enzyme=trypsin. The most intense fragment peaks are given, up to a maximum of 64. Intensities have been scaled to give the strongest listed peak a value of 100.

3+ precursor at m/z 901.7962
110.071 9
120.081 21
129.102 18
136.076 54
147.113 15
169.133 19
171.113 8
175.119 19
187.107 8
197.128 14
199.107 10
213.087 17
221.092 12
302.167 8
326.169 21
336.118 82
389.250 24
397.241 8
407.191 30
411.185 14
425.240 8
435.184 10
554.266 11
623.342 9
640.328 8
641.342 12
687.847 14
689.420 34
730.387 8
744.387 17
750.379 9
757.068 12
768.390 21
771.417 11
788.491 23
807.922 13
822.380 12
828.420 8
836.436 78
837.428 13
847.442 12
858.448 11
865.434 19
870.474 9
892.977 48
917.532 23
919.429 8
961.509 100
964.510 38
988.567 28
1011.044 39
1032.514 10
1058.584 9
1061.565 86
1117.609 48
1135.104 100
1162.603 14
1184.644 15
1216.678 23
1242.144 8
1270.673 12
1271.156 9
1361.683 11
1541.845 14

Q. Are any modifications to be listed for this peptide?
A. Yes. Present: carbamidomethylation on C18.

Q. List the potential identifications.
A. {"YGDVFTVHLGPRPVVMLC[Carbamidomethyl]GTDTIR": "99%"}

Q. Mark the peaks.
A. 961.509 = y17 2+ | 1135.104 = y20 2+ | 1061.565 = y19 2+ | 336.118 = b3 | 836.436 = y15 2+ | 136.076 = imm(Y) | 892.977 = y16 2+ | 1011.044 = y18 2+ | 407.191 = a4 | 389.250 = y3 | 120.081 = imm(F) | 175.119 = y1 | 169.133 = internal-PV-CO | 1184.644 = y21 2+ | 197.128 = internal-PV | 807.922 = y14 2+ | 822.380 = y7 | 1270.673 = y23 2+ | 221.092 = b2 | 847.442 = y23 3+ | 1361.683 = y12 | 1032.514 = b9 | 435.184 = b4 | 110.071 = imm(H) | 171.113 = internal-LG | 1242.144 = y22 2+ | 919.429 = b8